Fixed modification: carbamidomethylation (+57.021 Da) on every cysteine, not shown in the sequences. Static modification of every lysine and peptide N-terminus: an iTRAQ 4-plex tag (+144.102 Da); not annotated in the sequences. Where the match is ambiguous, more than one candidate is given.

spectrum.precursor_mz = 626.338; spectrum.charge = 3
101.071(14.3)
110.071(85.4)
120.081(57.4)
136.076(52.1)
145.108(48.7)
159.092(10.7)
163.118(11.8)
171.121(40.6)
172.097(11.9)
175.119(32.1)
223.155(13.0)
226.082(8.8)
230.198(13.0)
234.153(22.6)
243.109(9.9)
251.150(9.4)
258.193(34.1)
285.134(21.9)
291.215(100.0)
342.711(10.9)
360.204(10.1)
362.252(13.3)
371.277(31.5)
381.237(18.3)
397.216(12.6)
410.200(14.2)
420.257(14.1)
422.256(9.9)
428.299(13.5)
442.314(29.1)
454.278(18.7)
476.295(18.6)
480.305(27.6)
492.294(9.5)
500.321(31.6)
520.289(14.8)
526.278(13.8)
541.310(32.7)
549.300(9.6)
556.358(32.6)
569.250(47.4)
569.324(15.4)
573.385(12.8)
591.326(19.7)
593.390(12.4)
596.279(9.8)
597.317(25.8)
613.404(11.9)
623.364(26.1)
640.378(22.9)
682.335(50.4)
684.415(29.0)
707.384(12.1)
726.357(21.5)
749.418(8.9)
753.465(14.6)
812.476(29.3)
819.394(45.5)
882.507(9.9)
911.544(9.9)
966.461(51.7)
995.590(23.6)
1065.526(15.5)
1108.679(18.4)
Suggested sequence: LLANQQVFHISCFR
ID confidence: high, 99%
Alternatives: nothing close
Modifications: only the fixed ones
Formula: C82[13C]3H133N24[15N]O21S
Theoretical neutral mass: 1875.9900 Da
Matched intensity: 47%
Source protein: LIM domain and actin-binding protein 1 (Lima1, Q9ERG0)
Position in protein: 401-414
Species: Mus musculus
Precursor neutral mass: 1875.992 Da
Labelled peaks:
mz,ion
175.119,y1
569.250,y4
682.335,y5
819.394,y6
410.200,y6 2+
966.461,y7
1065.526,y8
258.193,b1
371.277,b2
442.314,b3
556.358,b4
684.415,b5
812.476,b6
911.544,b7
230.198,a1
223.155,int(HI-CO)
243.109,int(NQ)
251.150,int(HI)
285.134,int(FH)
101.071,imm Q
110.071,imm H
120.081,imm F
145.108,whole tag

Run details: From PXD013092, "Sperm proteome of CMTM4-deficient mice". Sampled organism(s): Mus musculus. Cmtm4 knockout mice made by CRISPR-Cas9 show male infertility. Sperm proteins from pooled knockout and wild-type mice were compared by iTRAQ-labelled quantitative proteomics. Experimental condition: material: sperm; itraq mix: Cmtm4 knockout and wild type. Protease used: trypsin. Instrument = Q Exactive.